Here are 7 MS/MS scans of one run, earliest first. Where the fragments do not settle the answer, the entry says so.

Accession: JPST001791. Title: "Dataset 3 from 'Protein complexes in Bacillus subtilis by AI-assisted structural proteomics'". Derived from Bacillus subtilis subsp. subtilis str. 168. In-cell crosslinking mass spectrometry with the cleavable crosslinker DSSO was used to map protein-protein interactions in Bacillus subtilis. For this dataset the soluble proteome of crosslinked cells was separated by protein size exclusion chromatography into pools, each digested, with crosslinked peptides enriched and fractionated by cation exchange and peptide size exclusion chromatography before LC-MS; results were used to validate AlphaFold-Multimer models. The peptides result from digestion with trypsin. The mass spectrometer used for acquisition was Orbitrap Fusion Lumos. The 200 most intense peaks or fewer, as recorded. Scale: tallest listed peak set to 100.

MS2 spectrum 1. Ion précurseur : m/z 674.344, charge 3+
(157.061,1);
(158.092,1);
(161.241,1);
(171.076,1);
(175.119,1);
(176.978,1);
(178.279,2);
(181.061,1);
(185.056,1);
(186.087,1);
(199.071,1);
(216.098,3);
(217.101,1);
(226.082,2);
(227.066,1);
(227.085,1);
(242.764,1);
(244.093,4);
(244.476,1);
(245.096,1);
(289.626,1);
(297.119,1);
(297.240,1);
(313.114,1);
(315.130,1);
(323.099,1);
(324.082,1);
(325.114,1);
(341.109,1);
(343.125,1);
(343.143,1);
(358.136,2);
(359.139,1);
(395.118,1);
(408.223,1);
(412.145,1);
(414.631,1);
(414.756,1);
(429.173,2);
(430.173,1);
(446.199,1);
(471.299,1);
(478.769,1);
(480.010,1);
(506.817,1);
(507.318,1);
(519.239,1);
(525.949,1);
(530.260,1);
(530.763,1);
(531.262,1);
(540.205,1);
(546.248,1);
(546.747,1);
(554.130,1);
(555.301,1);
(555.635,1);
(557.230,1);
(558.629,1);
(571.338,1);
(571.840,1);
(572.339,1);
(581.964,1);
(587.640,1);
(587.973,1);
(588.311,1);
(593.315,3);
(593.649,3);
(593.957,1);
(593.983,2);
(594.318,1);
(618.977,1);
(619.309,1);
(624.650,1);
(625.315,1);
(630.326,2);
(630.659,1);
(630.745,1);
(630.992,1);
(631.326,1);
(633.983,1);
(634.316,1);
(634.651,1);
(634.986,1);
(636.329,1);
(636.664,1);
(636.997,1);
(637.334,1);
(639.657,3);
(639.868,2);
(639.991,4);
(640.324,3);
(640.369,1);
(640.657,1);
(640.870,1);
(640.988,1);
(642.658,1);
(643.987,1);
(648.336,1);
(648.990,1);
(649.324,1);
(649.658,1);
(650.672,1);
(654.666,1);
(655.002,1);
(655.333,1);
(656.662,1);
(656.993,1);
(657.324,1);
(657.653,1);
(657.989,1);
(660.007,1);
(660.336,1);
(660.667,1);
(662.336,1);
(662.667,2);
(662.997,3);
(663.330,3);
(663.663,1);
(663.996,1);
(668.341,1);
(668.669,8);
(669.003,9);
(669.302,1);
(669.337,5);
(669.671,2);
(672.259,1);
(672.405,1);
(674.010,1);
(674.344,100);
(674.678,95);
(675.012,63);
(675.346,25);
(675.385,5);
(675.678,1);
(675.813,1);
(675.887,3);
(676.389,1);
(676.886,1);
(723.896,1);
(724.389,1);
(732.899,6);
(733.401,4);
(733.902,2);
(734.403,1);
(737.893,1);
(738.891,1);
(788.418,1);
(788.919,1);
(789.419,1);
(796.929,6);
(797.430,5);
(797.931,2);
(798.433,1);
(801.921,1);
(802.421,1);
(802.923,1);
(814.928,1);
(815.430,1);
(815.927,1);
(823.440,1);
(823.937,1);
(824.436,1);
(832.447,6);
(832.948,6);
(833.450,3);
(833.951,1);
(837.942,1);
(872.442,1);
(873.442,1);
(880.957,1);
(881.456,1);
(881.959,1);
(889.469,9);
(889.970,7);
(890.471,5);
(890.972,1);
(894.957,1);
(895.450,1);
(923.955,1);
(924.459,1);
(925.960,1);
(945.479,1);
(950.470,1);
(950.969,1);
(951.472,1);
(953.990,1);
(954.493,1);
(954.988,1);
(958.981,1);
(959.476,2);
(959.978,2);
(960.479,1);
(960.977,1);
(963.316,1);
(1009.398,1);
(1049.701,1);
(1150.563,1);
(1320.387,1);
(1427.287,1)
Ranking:
  NENAQDAHEAIRPTSVLR (0.99)
Peak identities:
- y1, 175.119
- y6, 672.405
- y7^2, 414.756
- y8^2, 471.299
- y9^2, 506.817
- y10^2, 571.338
- y11^2, 639.868
- y13^2, 732.899
- y14^2, 796.929
- y15^2, 832.447
- y15^3, 555.301
- y16^2, 889.469
- y16^3, 593.315
- y17^2, 953.990
- y17^3, 636.329
- b2, 244.093
- b3, 358.136
- b4, 429.173
- b5, 557.230
- b6, 672.259
- b9, 1009.398
- b17^2, 923.955
- y1-NH3, 158.092
- y13-H2O^2, 723.896
- y13-NH3^2, 724.389
- y14-NH3^2, 788.418
- y15-H2O^2, 823.440
- y15-NH3^2, 823.937
- y16-NH3^2, 880.957
- y17-NH3^2, 945.479
- b2-H2O, 226.082
- b2-NH3, 227.066
- b3-NH3, 341.109
- b4-NH3, 412.145
- b5-NH3, 540.205
- a2, 216.098
- p-H2O^3, 668.341
- p-NH3^3, 668.669
- p^3, 674.344
- int. NA, 186.087
- int. ENA-H2O, 297.119
- int. ENA, 315.130
- a2+i, 217.101
- b2-H2O+i, 227.085
- b2+i, 245.096
- b3+i, 359.139
- b4+i, 430.173
- y9^2+i, 507.318
- y15^3+i, 555.635
- y10^2+i, 571.840
- y10^2+2i, 572.339
- y16^3+i, 593.649
- y16^3+2i, 593.983
- y16^3+3i, 594.318
- y17^3+i, 636.664
- y17^3+2i, 636.997
- y17^3+3i, 637.334
- y11^2+i, 640.369
- y11^2+2i, 640.870
- p-NH3^3+i, 669.003
- p-NH3^3+2i, 669.337
- p-NH3^3+3i, 669.671
- p^3+i, 674.678
- p^3+2i, 675.012
- p^3+3i, 675.346
- y13^2+i, 733.401
- y13^2+2i, 733.902
- y13^2+3i, 734.403
- y14-NH3^2+i, 788.919
- y14-NH3^2+2i, 789.419
- y14^2+i, 797.430
- y14^2+2i, 797.931
- y14^2+3i, 798.433
- y15-NH3^2+i, 824.436
- y15^2+i, 832.948
- y15^2+2i, 833.450
- y15^2+3i, 833.951
- y16-NH3^2+i, 881.456
- y16-NH3^2+2i, 881.959
- y16^2+i, 889.970
- y16^2+2i, 890.471
- y16^2+3i, 890.972
- b17^2+i, 924.459
- y17^2+i, 954.493
- y17^2+2i, 954.988

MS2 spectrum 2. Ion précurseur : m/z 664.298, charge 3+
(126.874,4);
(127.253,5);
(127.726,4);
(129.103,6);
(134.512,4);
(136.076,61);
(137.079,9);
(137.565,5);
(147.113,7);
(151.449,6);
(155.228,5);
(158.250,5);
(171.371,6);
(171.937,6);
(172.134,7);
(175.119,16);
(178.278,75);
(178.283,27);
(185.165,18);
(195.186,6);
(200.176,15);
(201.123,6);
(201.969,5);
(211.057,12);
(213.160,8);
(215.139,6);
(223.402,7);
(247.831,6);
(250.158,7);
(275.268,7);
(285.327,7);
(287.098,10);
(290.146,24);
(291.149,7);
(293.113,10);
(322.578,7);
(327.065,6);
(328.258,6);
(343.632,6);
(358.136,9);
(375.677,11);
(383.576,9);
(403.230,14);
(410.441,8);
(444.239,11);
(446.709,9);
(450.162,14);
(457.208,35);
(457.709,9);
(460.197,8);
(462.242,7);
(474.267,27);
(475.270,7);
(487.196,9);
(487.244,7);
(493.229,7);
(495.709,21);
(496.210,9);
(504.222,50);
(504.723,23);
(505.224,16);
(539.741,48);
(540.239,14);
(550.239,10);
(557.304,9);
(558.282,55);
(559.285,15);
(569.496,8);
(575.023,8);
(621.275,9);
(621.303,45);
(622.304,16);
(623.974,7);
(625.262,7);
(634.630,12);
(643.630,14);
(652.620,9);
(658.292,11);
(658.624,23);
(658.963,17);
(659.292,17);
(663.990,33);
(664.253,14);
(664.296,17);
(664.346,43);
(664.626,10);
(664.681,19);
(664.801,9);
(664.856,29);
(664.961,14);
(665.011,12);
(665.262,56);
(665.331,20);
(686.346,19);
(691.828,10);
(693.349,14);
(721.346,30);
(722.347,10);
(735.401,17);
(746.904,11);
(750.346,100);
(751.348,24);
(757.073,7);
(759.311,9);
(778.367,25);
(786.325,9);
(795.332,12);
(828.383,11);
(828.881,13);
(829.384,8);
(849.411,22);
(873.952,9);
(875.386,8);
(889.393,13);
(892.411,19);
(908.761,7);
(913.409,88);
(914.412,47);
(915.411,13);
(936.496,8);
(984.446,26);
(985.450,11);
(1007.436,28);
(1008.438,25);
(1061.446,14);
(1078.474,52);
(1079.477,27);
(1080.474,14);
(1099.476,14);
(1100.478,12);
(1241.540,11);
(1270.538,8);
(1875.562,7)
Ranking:
  RC[+71.0371]LNYGNDAYEM[+15.9949]ALDR (0.90)
Peak identities:
- y1, 175.119
- y2, 290.146
- y3, 403.230
- y4, 474.267
- y5, 621.303
- y6, 750.346
- y6^2, 375.677
- y7, 913.409
- y7^2, 457.208
- y8, 984.446
- y9, 1099.476
- y9^2, 550.239
- y11, 1270.538
- b3, 444.239
- b4, 558.282
- b5, 721.346
- b6, 778.367
- b7, 892.411
- b7^2, 446.709
- b8, 1007.436
- b8^2, 504.222
- b9, 1078.474
- b9^2, 539.741
- b10, 1241.540
- b10^2, 621.275
- b12^2, 759.311
- y5-CH4SO, 557.304
- y6-CH4SO, 686.346
- y7-CH4SO, 849.411
- b7-NH3, 875.386
- b8-NH3^2, 495.709
- b9-NH3, 1061.446
- a5, 693.349
- p-H2O^3, 658.292
- p-NH3^3, 658.624
- p^3, 664.296
- int. GND, 287.098
- int. YE, 293.113
- int. GNDA, 358.136
- int. YGND, 450.162
- imm. Y, 136.076
- imm. Y+i, 137.079
- y2+i, 291.149
- y7^2+i, 457.709
- y4+i, 475.270
- b8-NH3^2+i, 496.210
- b8^2+i, 504.723
- b8^2+2i, 505.224
- b9^2+i, 540.239
- b4+i, 559.285
- y5+i, 622.304
- p-NH3^3+i, 658.963
- p-NH3^3+2i, 659.292
- p^3+i, 664.626
- b5+i, 722.347
- y6+i, 751.348
- y7+i, 914.412
- y7+2i, 915.411
- y8+i, 985.450
- b8+i, 1008.438
- b9+i, 1079.477
- b9+2i, 1080.474
- y9+i, 1100.478

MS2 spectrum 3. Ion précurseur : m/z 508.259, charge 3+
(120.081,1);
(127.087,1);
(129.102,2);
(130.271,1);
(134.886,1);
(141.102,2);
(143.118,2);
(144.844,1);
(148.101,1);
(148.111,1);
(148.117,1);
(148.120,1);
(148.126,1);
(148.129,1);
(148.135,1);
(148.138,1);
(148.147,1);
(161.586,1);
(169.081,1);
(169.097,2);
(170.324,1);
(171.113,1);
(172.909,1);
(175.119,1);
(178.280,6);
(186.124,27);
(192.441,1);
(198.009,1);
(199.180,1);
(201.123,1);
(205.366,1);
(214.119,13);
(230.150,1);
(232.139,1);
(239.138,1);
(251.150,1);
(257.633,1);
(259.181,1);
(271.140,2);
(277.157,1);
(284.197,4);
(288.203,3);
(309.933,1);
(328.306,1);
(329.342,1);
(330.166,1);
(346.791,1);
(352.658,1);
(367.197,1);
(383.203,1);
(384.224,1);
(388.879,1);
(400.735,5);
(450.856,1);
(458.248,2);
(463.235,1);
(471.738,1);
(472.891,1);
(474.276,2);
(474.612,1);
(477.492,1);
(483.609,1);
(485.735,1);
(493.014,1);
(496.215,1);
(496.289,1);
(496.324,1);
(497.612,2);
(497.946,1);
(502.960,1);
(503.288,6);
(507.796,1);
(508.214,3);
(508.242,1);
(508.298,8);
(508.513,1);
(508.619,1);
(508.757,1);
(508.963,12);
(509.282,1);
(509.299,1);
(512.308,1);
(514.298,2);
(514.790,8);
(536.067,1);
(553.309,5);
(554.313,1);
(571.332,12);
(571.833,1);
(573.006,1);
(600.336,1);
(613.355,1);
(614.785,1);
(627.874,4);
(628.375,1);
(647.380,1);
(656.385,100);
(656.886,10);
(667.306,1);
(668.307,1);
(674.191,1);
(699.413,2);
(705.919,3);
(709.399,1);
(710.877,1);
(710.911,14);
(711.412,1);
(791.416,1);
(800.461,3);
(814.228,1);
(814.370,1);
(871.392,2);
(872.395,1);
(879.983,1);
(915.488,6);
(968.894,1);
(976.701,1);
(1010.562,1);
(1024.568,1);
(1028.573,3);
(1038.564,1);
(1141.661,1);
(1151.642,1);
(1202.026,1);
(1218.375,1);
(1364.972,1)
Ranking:
  GLEHETFGVGINHI (0.90)
Peak identities:
- y3, 383.203
- y4, 496.289
- y5, 553.309
- y5^2, 277.157
- y7, 709.399
- b2, 171.113
- b6, 667.306
- b7, 814.370
- b8, 871.392
- b9^2, 485.735
- y2-H2O, 251.150
- a2, 143.118
- imm. F, 120.081
- y5+i, 554.313
- b6+i, 668.307
- b8+i, 872.395

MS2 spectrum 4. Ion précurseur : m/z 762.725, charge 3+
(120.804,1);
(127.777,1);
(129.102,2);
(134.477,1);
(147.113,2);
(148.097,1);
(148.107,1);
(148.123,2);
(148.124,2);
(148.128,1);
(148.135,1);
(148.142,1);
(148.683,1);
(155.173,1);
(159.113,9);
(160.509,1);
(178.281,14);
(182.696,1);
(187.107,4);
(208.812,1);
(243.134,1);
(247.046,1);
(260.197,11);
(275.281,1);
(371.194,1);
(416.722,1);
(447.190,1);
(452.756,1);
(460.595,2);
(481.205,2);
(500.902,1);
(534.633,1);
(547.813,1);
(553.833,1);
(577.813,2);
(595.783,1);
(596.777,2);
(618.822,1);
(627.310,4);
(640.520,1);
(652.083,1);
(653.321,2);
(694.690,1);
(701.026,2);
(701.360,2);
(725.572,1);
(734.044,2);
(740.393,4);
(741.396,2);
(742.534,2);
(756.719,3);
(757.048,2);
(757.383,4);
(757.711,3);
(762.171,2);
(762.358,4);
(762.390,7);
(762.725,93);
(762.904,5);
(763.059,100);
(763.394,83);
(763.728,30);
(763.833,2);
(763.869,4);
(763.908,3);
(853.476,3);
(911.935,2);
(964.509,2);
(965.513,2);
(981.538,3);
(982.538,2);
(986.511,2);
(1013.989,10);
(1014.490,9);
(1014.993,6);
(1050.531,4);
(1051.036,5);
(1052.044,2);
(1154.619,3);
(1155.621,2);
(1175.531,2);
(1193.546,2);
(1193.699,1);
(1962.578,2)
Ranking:
  SVEYNKLDDQIQIIHDDLK (0.90)
Peak identities:
- y1, 147.113
- y2, 260.197
- y5, 627.310
- y6, 740.393
- y7, 853.476
- y8, 981.538
- y9^2, 547.813
- y17^2, 1050.531
- b2, 187.107
- b10^2, 596.777
- b11^2, 653.321
- b17^2, 1013.989
- y1-H2O, 129.102
- y8-NH3, 964.509
- b10-NH3, 1175.531
- a2, 159.113
- p-H2O^3, 756.719
- p^3, 762.725
- int. IHDD, 481.205
- y6+i, 741.396
- p-H2O^3+i, 757.048
- p-H2O^3+2i, 757.383
- p-H2O^3+3i, 757.711
- p^3+i, 763.059
- p^3+2i, 763.394
- p^3+3i, 763.728
- y8+i, 982.538
- b17^2+i, 1014.490
- b17^2+2i, 1014.993
- y17^2+i, 1051.036

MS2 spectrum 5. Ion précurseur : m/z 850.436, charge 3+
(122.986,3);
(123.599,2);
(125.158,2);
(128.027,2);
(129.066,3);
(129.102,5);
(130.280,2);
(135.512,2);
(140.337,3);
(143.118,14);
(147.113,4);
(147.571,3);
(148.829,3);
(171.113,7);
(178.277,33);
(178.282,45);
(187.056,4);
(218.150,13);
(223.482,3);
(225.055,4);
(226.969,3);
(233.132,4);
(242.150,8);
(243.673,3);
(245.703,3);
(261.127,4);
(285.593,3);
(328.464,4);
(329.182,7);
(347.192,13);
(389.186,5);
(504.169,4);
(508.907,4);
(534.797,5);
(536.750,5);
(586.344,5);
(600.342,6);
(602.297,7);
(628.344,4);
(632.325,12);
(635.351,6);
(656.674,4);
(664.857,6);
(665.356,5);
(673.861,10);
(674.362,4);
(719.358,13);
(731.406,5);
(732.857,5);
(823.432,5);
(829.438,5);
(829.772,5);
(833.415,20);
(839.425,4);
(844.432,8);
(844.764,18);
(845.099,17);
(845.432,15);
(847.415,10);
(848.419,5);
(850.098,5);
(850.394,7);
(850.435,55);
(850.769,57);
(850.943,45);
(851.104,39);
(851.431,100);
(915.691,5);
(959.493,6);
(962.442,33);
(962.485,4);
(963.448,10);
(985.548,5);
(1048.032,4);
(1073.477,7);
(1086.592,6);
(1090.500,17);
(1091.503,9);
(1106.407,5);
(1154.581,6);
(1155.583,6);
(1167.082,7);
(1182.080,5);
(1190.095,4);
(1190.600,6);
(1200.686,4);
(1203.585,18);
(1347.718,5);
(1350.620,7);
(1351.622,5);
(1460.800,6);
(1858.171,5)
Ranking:
  GIASNGKPFLTLM[Oxidation]LQDQSGDIEAK (0.99)
Peak identities:
- y1, 147.113
- y2, 218.150
- y3, 347.192
- y6, 632.325
- y7, 719.358
- y8, 847.415
- y9, 962.442
- y10, 1090.500
- y11, 1203.585
- y11^2, 602.297
- y12, 1350.620
- y15^2, 839.425
- y21^2, 1154.581
- y22^2, 1190.095
- b2, 171.113
- b3, 242.150
- b4, 329.182
- b7, 628.344
- b10, 985.548
- b11, 1086.592
- b12^2, 600.342
- b13^2, 673.861
- b18^2, 959.493
- y1-H2O, 129.102
- y10-NH3, 1073.477
- y10-H2O^2, 536.750
- b11-H2O^2, 534.797
- b13-H2O^2, 664.857
- a2, 143.118
- p-H2O^3, 844.432
- p-NH3^3, 844.764
- p^3, 850.435
- int. LM[Oxidation]-CO, 233.132
- int. LM[Oxidation], 261.127
- int. M[Oxidation]LQ, 389.186
- b13-H2O^2+i, 665.356
- b13^2+i, 674.362
- p-NH3^3+i, 845.099
- p-NH3^3+2i, 845.432
- y8+i, 848.419
- p^3+i, 850.769
- p^3+2i, 851.104
- p^3+3i, 851.431
- y9+i, 963.448
- y10+i, 1091.503
- y22^2+i, 1190.600
- y12+i, 1351.622

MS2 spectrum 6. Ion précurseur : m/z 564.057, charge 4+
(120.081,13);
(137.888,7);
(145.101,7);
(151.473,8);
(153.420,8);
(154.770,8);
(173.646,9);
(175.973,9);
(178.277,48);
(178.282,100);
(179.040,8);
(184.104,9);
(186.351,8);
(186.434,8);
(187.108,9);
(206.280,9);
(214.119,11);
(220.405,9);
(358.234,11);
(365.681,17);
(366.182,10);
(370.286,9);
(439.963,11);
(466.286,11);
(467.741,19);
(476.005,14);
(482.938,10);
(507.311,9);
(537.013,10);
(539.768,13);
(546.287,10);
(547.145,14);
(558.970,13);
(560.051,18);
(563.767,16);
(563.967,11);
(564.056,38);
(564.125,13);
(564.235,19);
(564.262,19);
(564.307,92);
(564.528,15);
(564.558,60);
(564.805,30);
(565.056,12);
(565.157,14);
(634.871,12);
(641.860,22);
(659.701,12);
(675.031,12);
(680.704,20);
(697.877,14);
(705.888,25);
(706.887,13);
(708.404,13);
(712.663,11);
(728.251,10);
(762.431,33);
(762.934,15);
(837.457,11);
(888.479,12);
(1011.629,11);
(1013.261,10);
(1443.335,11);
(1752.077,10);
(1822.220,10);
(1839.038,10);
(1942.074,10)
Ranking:
  VNQQLM[Oxidation]LQSVLHVLSDREK (0.60)
Peak identities:
- y11^2, 641.860
- y12^2, 705.888
- y13^2, 762.431
- y17^3, 680.704
- b2, 214.119
- p^4, 564.056
- y13^2+i, 762.934

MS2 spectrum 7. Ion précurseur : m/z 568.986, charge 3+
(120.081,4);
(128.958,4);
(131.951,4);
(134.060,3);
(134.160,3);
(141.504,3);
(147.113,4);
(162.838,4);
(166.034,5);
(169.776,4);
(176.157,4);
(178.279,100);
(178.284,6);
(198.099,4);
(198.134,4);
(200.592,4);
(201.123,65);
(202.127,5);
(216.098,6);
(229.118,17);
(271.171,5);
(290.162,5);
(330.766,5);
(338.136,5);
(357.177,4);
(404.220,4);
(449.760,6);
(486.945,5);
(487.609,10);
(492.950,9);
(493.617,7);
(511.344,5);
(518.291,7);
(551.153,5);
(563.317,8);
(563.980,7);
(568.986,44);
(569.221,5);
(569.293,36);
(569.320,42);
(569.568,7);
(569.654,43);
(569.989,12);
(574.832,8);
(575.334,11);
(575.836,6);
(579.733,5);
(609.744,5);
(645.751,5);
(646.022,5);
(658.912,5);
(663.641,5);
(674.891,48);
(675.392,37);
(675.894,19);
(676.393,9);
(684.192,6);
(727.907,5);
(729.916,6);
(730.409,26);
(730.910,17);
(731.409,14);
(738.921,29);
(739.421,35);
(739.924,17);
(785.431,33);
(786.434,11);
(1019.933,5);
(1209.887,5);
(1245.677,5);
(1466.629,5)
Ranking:
  DLQSLIHLPAFSHVK (0.99)
Peak identities:
- y1, 147.113
- y7, 785.431
- y8^2, 449.760
- y9^2, 518.291
- y10^2, 574.832
- y12^2, 674.891
- y13^2, 738.921
- y13^3, 492.950
- b2, 229.118
- b3, 357.177
- b7^2, 404.220
- y13-H2O^2, 729.916
- y13-NH3^2, 730.409
- a2, 201.123
- p^3, 568.986
- int. QS, 216.098
- imm. F, 120.081
- a2+i, 202.127
- p^3+i, 569.320
- p^3+2i, 569.654
- p^3+3i, 569.989
- y10^2+i, 575.334
- y10^2+2i, 575.836
- y12^2+i, 675.392
- y12^2+2i, 675.894
- y12^2+3i, 676.393
- y13-NH3^2+i, 730.910
- y13-NH3^2+2i, 731.409
- y13^2+i, 739.421
- y13^2+2i, 739.924
- y7+i, 786.434